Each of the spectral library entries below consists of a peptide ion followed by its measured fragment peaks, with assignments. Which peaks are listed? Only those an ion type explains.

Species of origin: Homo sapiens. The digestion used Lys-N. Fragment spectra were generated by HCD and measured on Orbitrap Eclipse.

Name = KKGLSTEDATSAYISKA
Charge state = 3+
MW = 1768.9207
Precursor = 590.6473
idx | Mass | relative abundance | Ion
--- | --- | --- | ---
1 | 129.1019 | 1000 | b2^2
2 | 136.0752 | 297 | Y immonium
3 | 159.0766 | 119 | internal SA
4 | 171.1133 | 59 | internal GL
5 | 187.0704 | 64 | internal DA
6 | 216.1336 | 338 | internal SK
7 | 218.1498 | 214 | y2
8 | 231.0972 | 80 | internal TE
9 | 242.1141 | 56 | internal ATS-H2O
10 | 249.1613 | 68 | b5-NH3^2
11 | 257.1962 | 78 | b2
12 | 260.1225 | 64 | internal ATS
13 | 305.1805 | 458 | y3
14 | 322.1407 | 200 | internal SAY
15 | 346.1235 | 56 | internal TED
16 | 372.7143 | 55 | b7^2
17 | 418.2668 | 343 | y4
18 | 421.7208 | 57 | b8-NH3^2
19 | 430.2246 | 247 | b8^2
20 | 435.2217 | 58 | internal SAYI
21 | 465.7470 | 89 | b9^2
22 | 504.7496 | 56 | y10-H2O^2
23 | 516.2673 | 68 | b10^2
24 | 550.7800 | 102 | b11-H2O^2
25 | 559.7843 | 64 | b11^2
26 | 581.3278 | 443 | y5
27 | 584.6476 | 115 | precursor-H2O^3
28 | 586.2921 | 69 | b12-H2O^2
29 | 595.3014 | 88 | b12^2
30 | 615.3759 | 103 | b6
31 | 652.3660 | 417 | y6
32 | 739.3989 | 575 | y7
33 | 744.4163 | 151 | b7
34 | 840.4406 | 314 | y8
35 | 859.4478 | 271 | b8
36 | 911.4804 | 150 | y9
37 | 912.4645 | 91 | b9-H2O
38 | 930.4825 | 279 | b9
39 | 1026.5034 | 148 | y10
How sure: almost certain, 99%

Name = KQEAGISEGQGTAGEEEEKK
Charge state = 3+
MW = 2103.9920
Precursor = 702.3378
idx | Mass | relative abundance | Ion
--- | --- | --- | ---
1 | 129.0659 | 93 | internal AG
2 | 129.1020 | 816 | y1-H2O
3 | 147.1128 | 233 | y1
4 | 186.0872 | 138 | internal GQ
5 | 199.0711 | 84 | internal SE-H2O
6 | 217.0813 | 148 | internal SE
7 | 239.1488 | 115 | b2-H2O
8 | 240.1344 | 165 | b2-NH3
9 | 257.1616 | 141 | b2
10 | 275.2070 | 269 | y2
11 | 413.2074 | 104 | b8-H2O^2
12 | 460.2228 | 200 | y8^2
13 | 510.7453 | 166 | y9^2
14 | 514.2579 | 116 | b5
15 | 533.2963 | 136 | y4
16 | 539.2565 | 262 | y10^2
17 | 584.7863 | 119 | b12-H2O^2
18 | 585.2752 | 110 | b12-NH3^2
19 | 594.2822 | 126 | y11-H2O^2
20 | 594.7760 | 88 | y11-NH3^2
21 | 623.2814 | 94 | y12-NH3^2
22 | 627.3435 | 814 | b6
23 | 631.7950 | 128 | y12^2
24 | 662.3350 | 270 | y5
25 | 696.6650 | 301 | precursor-NH3^3
26 | 714.3752 | 338 | b7
27 | 731.3226 | 103 | y14-NH3^2
28 | 824.8831 | 87 | y16^2
29 | 825.4132 | 108 | b8-H2O
30 | 826.4004 | 82 | b8-NH3
31 | 830.3846 | 89 | y7-H2O
32 | 843.4203 | 446 | b8
33 | 848.3966 | 1000 | y7
34 | 851.4021 | 103 | y17-H2O^2
35 | 900.4529 | 276 | b9
36 | 919.4310 | 722 | y8
37 | 980.4459 | 259 | y19-NH3^2
38 | 988.9541 | 123 | y19^2
39 | 1020.4814 | 316 | y9
40 | 1028.5052 | 170 | b10
41 | 1059.4873 | 145 | y10-H2O
42 | 1077.5052 | 898 | y10
43 | 1085.5280 | 94 | b11
44 | 1188.5331 | 95 | y11-NH3
45 | 1262.5962 | 178 | y12
How sure: almost certain, 99%

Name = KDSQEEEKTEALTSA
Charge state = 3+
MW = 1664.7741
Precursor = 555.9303
idx | Mass | relative abundance | Ion
--- | --- | --- | ---
1 | 159.0767 | 174 | y2-H2O
2 | 177.0870 | 1000 | y2
3 | 226.1184 | 125 | b2-H2O
4 | 244.1289 | 103 | b2
5 | 529.2468 | 131 | b9-H2O^2
6 | 588.2619 | 138 | b5
7 | 593.7664 | 134 | b10-H2O^2
8 | 602.7712 | 172 | b10^2
9 | 629.2870 | 139 | b11-H2O^2
10 | 638.2933 | 432 | b11^2
11 | 685.8242 | 163 | b12-H2O^2
12 | 694.8327 | 182 | b12^2
13 | 717.3071 | 181 | b6
14 | 736.3456 | 133 | b13-H2O^2
15 | 846.3487 | 201 | b7
How sure: almost certain, 99%